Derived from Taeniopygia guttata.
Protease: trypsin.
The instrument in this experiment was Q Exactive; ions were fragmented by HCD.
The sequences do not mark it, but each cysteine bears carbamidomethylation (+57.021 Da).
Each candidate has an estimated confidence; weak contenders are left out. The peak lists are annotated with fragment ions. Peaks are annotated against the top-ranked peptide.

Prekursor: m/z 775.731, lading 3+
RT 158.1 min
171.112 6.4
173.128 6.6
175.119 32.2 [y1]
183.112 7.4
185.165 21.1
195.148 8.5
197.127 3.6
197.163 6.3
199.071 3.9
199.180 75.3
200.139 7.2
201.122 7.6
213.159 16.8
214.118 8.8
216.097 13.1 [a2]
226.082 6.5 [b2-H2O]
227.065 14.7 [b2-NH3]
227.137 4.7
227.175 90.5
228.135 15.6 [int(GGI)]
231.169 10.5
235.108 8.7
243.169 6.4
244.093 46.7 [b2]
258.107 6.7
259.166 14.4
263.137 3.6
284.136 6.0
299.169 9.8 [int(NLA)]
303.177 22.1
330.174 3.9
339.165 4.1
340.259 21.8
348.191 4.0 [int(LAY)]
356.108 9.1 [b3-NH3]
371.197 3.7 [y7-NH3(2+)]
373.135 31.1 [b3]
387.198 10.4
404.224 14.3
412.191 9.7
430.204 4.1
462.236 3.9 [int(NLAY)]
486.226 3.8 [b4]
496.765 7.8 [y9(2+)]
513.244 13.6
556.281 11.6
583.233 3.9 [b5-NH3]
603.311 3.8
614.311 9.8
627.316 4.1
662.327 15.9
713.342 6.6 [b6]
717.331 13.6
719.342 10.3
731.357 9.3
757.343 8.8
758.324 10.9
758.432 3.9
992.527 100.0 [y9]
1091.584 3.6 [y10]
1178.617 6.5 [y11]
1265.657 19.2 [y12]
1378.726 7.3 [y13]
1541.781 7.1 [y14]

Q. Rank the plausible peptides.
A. DQELNLAYISSVPHGGIEQVR
Probability correct: 99%
Other contenders: -

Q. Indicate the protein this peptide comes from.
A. Alpha-L-iduronidase (IDUA, A0A674GVN9), residues 56 to 76.

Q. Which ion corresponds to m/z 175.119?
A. m/z 175.119 represents y1, namely the last residue (R), charge 1+.

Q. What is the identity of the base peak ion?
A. The signal at m/z 992.527 is annotated y9: the last 9 residues (PHGGIEQVR), charge 1+.

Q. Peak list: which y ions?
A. y1, y9, y10, y11, y12, y13 and y14.